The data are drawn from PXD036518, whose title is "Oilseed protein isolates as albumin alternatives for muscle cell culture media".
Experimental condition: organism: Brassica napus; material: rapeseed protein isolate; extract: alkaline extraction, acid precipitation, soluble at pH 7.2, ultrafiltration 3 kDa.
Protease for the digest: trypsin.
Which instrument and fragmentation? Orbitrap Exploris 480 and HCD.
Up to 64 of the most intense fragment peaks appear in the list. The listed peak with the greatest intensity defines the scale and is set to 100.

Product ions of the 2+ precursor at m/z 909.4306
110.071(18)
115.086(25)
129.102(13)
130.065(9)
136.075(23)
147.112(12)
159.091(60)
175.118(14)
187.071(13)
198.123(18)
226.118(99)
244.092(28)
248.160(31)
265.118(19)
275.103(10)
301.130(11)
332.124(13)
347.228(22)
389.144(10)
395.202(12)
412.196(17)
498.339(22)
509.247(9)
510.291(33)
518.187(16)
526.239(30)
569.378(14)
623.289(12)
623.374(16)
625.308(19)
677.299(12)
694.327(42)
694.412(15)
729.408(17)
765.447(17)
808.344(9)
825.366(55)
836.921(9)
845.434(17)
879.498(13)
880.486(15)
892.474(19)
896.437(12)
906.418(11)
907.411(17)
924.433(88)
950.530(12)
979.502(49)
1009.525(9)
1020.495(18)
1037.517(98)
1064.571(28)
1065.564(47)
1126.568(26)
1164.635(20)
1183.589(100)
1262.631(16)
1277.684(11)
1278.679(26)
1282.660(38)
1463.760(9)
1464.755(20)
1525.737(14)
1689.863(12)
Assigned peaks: 175.118 = y1 | 498.339 = y4 | 569.378 = y5 | 729.408 = y6 | 892.474 = y7 | 979.502 = y8 | 1126.568 = y9 | 1183.589 = y10 | 1282.660 = y11 | 1525.737 = y14 | 275.103 = b2-H2O | 332.124 = b3-H2O | 389.144 = b4-H2O | 518.187 = b5-H2O | 265.118 = a2 | 244.092 = GGE internal | 136.075 = imm. Y
Match: EYGGEVGFSYC[+57.0215]APLIR - almost certain, 99%
Molecular formula: C82H120N20O25S
Calculated mass: 1816.8454 Da
Precursor error: +0.7 ppm
Measured neutral mass: 1816.847 Da